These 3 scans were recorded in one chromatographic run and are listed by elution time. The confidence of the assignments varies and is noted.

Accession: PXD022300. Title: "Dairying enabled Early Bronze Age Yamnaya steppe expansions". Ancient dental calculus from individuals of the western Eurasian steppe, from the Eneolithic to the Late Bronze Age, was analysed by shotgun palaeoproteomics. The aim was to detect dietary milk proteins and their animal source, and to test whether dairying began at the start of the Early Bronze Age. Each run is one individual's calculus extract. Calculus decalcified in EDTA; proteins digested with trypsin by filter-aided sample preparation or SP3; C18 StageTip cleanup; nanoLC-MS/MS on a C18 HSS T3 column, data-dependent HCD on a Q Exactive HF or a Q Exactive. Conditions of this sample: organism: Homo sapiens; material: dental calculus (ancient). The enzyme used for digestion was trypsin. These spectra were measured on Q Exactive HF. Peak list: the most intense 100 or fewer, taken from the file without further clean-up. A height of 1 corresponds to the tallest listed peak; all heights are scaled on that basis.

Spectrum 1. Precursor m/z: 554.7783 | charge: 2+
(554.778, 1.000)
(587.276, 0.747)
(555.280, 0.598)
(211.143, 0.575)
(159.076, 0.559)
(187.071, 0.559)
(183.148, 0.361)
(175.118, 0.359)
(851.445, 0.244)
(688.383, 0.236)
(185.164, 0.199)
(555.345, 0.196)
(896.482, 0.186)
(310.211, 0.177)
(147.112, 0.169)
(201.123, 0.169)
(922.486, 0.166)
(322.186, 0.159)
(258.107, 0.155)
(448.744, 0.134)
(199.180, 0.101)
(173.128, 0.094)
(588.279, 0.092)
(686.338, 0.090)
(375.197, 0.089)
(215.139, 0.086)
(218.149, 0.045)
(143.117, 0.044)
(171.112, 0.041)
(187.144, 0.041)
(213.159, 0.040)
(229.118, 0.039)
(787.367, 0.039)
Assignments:
- y1+, 147.112
- a2+, 159.076
- b2+, 187.071
- y2-NH3+, 201.123
- y2+, 218.149
- b3+, 258.107
- precursor++, 554.778
- precursor++ isotope, 555.280
- y6+, 688.383
- y7+, 851.445
- y8+, 922.486
Match: DAAYN[Deamidated]IIEAK (0.95)

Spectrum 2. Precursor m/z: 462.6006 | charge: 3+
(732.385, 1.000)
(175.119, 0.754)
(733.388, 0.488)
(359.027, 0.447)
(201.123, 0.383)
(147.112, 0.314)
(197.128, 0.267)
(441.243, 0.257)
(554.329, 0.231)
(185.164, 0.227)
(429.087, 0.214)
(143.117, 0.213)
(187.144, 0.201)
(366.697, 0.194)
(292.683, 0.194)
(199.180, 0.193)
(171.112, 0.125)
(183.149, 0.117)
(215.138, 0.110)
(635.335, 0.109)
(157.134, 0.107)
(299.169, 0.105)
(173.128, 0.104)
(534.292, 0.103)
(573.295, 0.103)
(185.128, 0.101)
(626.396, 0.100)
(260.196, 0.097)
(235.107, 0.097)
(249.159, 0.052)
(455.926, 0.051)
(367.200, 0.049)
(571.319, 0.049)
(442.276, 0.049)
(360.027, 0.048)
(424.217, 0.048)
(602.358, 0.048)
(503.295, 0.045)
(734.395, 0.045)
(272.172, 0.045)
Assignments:
- y1+, 147.112
- y2-NH3+, 201.123
- internal AIN, 299.169
- y8++, 366.697
- y8++ isotope, 367.200
- b5-NH3+, 424.217
- b5+, 441.243
- y6+, 534.292
- b6+, 554.329
- y7+, 635.335
- y8+, 732.385
- y8+ isotope, 733.388
- y8+ 2nd isotope, 734.395
Match: AAAINLVPTSTGAAK at M+1 (0.90)

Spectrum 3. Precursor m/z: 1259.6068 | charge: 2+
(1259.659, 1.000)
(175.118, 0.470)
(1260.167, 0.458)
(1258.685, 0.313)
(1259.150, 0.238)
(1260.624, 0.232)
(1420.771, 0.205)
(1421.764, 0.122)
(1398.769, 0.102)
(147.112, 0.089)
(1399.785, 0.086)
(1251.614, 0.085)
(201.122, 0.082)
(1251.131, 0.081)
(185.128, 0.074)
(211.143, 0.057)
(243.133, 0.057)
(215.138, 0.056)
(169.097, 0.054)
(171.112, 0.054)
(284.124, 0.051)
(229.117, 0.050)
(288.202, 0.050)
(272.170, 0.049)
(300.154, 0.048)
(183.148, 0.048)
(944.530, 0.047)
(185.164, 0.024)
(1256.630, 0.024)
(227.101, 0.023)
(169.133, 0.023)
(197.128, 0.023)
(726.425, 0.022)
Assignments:
- internal AP, 169.097
- internal GL, 171.112
- y1+, 175.118
- internal PL-CO, 183.148
- a2+, 201.122
- internal PL, 211.143
- b2+, 229.117
- y2+, 288.202
- internal EGL, 300.154
- y7+, 726.425
- y9+, 944.530
- y14+, 1398.769
Match: VEGLDDDEM[Oxidation]VGANIVFAAAQAPLR at M+1 (0.75); alternatively VEGLDDDEM[Oxidation]VGAN[Deamidated]IVFAAAQAPLR (0.10)